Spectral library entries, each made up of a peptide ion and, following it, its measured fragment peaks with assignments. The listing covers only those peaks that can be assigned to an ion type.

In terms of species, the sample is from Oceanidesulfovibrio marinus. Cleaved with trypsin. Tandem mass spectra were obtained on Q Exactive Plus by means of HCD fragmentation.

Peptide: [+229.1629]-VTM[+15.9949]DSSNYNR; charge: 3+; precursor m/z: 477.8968
112.087 8 Imm-R-NH3
136.076 10 Imm-Y
158.092 12 y1-NH3
175.119 43 y1
230.170 100 whole tag
272.135 5 y2-NH3
289.163 6 y2
329.238 10 b1
412.276 9 b2-H2O
430.285 14 b2
452.224 7 y3
566.268 9 y4
577.319 5 b3
628.348 6 b4-CH4SO
653.297 13 y5
692.350 4 b4
Match confidence: 99%

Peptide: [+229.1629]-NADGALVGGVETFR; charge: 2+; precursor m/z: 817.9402
120.081 8 Imm-F
158.092 6 y1-NH3
175.119 46 y1
230.170 59 whole tag
249.123 6 internal-TF
305.160 9 y2-NH3
316.218 5 a1
322.187 6 y2
344.213 38 b1
387.255 8 a2
406.207 8 y3-NH3
415.250 17 b2
423.235 24 y3
530.277 100 b3
587.299 7 b4
630.338 5 a5
658.335 21 b5
708.369 6 y6
765.388 16 y7
771.419 26 b6
808.935 20 precursor-H2O^2
809.428 34 precursor-NH3^2
864.456 11 y8
870.487 20 b7
977.541 10 y9
984.531 6 b9
1083.600 7 b10
1105.599 57 y11
1212.640 11 b11
1220.624 12 y12
1291.672 9 y13
Match confidence: 99%

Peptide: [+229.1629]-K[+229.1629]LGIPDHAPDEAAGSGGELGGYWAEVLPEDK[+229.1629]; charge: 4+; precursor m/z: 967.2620
136.075 11 Imm-Y
159.091 24 Imm-W
201.087 3 internal-EA
227.102 2 internal-PE
230.170 8 whole tag
258.123 4 internal-WA
300.154 4 internal-GEL
359.202 24 y4^2
376.275 23 y1
387.165 5 internal-WAE
415.744 6 y5^2
435.811 3 b4^2
491.301 7 y2
541.851 4 b6^2
610.381 5 b7^2
620.344 5 y3
645.899 11 b8^2
678.035 3 b17^3
717.397 100 y4
721.047 12 b18^3
751.936 3 b10^2
758.743 7 b19^3
777.749 6 b20^3
796.755 17 b21^3
816.455 3 b11^2
830.481 24 y5
851.111 10 b22^3
851.975 4 b12^2
870.618 4 b4
887.496 6 b13^2
913.140 5 b23^3
929.549 7 y6
936.816 9 b24^3
979.831 10 b25^3
1058.593 5 y7
1081.068 10 b18^2
1082.688 3 b6
1129.629 8 y8
1137.610 6 b19^2
1166.117 3 b20^2
1194.634 9 b21^2
1276.163 12 b22^2
1469.251 3 b25^2
Match confidence: 99%